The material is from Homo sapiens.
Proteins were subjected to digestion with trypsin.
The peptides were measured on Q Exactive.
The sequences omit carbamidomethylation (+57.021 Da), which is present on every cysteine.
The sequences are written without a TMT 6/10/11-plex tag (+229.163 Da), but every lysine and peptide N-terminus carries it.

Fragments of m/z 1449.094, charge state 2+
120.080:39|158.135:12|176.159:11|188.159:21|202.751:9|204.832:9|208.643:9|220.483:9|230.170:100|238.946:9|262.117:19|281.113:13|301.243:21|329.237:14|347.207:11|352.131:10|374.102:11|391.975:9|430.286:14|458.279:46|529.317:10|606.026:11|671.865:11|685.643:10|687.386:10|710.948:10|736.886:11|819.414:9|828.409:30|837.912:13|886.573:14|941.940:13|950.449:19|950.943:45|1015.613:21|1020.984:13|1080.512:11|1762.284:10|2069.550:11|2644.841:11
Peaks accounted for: {"120.080": "imm. F", "230.170": "intact tag", "262.117": "internal GFG", "281.113": "y2", "301.243": "a1", "329.237": "b1", "352.131": "internal M(ox)GF", "430.286": "a2", "458.279": "b2", "529.317": "b3", "687.386": "internal EAKE", "886.573": "b4", "1015.613": "b5"}
Sequences that fit:
1) VEAKEES(ph)EES(ph)DEDM(ox)GFGLFD	fairly high, 90%
Mods: phosphorylation on S7, phosphorylation on S10 and oxidation on M14; Elemental formula: C111[13C]8H181N23[15N]2O52P2S; Backbone bonds with an ion: 6 of 19; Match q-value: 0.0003; Stretches of unproven order: E6-L18, F19-D20